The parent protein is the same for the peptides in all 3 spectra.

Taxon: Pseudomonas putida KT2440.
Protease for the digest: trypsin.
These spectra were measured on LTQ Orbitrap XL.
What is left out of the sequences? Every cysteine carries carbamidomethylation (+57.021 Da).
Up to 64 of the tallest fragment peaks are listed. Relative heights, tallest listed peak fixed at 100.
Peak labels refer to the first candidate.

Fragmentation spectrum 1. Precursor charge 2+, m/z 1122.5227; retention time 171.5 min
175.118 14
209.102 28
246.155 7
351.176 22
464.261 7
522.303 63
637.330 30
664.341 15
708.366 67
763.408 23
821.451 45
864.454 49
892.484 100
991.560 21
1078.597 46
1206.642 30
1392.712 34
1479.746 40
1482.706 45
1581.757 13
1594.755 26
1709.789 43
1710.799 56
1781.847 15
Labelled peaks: y(1) 175.118, y(2) 246.155, y(4) 522.303, y(5) 637.330, y(6) 708.366, y(7) 821.451, y(8) 892.484, y(9) 991.560, y(10) 1078.597, y(11) 1206.642, y(13) 1392.712, y(14) 1479.746, y(15) 1594.755, y(16) 1709.789, y(16) M+1 1710.799
Top hit: FASTQDDSGEQSVALADYLAR [high]

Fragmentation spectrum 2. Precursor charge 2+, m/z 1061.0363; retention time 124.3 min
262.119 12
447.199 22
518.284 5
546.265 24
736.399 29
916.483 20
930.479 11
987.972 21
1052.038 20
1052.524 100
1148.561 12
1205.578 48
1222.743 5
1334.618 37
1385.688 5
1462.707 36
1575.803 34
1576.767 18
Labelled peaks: b(2) 262.119, b(4) 447.199, y(4) 518.284, b(5) 546.265, y(6) 736.399, b(8) 916.483, y(17)^2+ 930.479, b(18)^2+ 987.972, precursor-H2O^2+ 1052.038, precursor-NH3^2+ 1052.524, y(10) 1148.561, y(11) 1205.578, y(12) 1334.618, b(13) 1385.688, y(13) 1462.707, y(14) 1575.803
Top hit: NFGQVLKEGPAEDFANKEK [high]

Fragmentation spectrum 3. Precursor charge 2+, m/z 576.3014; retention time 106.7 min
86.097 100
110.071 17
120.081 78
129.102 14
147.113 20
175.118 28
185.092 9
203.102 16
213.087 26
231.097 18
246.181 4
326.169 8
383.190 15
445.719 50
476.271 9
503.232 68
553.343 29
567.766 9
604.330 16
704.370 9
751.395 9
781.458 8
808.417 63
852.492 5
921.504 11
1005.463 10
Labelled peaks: immonium L/I 86.097, immonium F 120.081, y(1)-H2O 129.102, y(1) 147.113, a(2) 203.102, b(2)-H2O 213.087, b(2) 231.097, y(2) 246.181, b(3)-H2O 326.169, b(4)-H2O 383.190, y(4) 476.271, y(5) 604.330, y(6) 751.395, y(7) 808.417, y(8) 921.504
Top hit: ETLGFQTEVK [high]

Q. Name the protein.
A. Chaperone protein HtpG (htpG, Q88FB9).

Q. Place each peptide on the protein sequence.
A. ETLGFQTEVK (8-17), NFGQVLKEGPAEDFANKEK (383-401), FASTQDDSGEQSVALADYLAR (408-428).

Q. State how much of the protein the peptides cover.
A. In residues: 50 of 634, or 8%.